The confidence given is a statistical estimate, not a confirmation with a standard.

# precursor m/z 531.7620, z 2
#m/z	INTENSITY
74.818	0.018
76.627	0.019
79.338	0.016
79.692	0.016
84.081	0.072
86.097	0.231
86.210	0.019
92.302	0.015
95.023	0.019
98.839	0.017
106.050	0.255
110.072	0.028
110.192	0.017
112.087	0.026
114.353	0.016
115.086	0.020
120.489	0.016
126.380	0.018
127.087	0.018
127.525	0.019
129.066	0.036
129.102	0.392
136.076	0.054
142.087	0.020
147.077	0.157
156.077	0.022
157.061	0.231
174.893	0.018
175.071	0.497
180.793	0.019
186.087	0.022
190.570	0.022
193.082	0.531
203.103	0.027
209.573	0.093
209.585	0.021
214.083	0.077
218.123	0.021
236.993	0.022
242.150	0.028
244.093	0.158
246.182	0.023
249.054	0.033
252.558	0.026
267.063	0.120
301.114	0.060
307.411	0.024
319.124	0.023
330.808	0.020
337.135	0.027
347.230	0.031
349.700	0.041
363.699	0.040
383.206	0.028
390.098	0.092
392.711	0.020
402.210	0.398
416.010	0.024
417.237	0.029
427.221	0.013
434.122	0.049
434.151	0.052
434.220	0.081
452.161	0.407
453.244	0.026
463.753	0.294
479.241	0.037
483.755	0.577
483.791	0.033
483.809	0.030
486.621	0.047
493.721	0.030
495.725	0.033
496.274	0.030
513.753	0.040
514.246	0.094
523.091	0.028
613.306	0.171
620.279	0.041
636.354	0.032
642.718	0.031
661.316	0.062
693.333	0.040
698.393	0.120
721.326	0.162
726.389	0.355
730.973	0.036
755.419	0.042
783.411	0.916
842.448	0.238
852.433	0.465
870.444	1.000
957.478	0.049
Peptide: SSARPGGLGSSS
Chance of being right: 0.99
Not ruled out: none
PTMs: none
Chemical formula: C41H71N15O18
Mass error: -0.7 ppm
Cleavages seen: 7 of 11
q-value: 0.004
From protein: Keratin, type II cytoskeletal 7 (KRT7, P08729)
Position in protein: 27-38
Taxon: Homo sapiens
Neutral mass: 1061.509 Da
Order not shown by the fragments: A3-R4, P5-G7
Annotated peaks: 870.444 b10 | 783.411 b9 | 193.082 y2 | 175.071 b2 | 852.433 b10-H2O | 402.210 b4 | 726.389 b8 | 106.050 y1 | 842.448 a10 | 86.097 imm(L/I) | 157.061 b2-H2O | 613.306 b7 | 147.077 a2 | 698.393 a8 | 661.316 y8 | 957.478 b11 | 755.419 a9 | 363.699 b8²⁺ | 479.241 b11²⁺ | 383.206 b9-H2O²⁺ | 337.135 y4 | 112.087 imm(R-NH3) | 319.124 y4-H2O

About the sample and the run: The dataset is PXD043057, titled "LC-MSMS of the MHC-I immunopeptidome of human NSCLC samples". Species: Homo sapiens. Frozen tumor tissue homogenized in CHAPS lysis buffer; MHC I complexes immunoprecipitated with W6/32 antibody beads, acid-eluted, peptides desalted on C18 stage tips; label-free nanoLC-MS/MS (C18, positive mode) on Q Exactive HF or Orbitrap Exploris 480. Sample details: material: lung tumor tissue; clinical group: non-small cell lung carcinoma; extract: MHC class I immunoprecipitation (W6/32), eluted peptides. A protease was not used on the sample before the peptides were measured.